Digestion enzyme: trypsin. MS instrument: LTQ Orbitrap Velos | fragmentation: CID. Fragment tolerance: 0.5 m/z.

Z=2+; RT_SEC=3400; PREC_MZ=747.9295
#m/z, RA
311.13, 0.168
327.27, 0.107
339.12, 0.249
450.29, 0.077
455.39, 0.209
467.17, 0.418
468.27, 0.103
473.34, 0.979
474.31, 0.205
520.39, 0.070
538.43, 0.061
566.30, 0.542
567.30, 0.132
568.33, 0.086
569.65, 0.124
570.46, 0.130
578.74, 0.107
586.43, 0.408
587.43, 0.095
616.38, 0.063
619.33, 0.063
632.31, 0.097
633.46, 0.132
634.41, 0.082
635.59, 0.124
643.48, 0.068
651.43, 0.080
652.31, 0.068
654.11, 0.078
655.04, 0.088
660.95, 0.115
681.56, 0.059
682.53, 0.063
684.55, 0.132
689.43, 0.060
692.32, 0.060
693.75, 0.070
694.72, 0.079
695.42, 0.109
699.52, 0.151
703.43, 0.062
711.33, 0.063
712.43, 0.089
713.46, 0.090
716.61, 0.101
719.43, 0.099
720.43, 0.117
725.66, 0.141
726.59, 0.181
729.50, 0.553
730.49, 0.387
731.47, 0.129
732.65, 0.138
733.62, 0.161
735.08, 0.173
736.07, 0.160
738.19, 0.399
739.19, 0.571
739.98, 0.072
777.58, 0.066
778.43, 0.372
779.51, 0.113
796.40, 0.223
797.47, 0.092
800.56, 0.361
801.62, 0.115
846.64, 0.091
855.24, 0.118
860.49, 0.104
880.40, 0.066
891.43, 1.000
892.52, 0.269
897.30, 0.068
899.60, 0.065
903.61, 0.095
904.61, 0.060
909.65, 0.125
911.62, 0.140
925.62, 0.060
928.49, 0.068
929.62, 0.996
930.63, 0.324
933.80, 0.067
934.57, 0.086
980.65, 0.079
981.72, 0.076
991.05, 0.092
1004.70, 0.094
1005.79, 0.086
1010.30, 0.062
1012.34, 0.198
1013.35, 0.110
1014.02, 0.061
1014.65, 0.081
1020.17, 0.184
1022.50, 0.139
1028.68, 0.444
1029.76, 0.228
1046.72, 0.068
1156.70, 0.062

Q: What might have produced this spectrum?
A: {"(pyro)-QNIQVETLLPTKK": "99%"}

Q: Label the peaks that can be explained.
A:
a3: 311.13
b3: 339.12
b4-17: 450.29
b4: 467.17
b4 iso1: 468.27
y4: 473.34
y4 iso1: 474.31
a5: 538.43
b5: 566.30
b5 iso1: 567.30
y5: 586.43
y5 iso1: 587.43
y11^2: 635.59
y6-18: 681.56
y6-17: 682.53
b6: 695.42
y6: 699.52
precursor-18^2: 739.19
b7-18: 778.43
b7-18 iso1: 779.51
b7: 796.40
b7 iso1: 797.47
y7: 800.56
y7 iso1: 801.62
b8: 909.65
y8-18: 911.62
y8: 929.62
y8 iso1: 930.63
b9: 1022.50
y9: 1028.68
y9 iso1: 1029.76
y10: 1156.70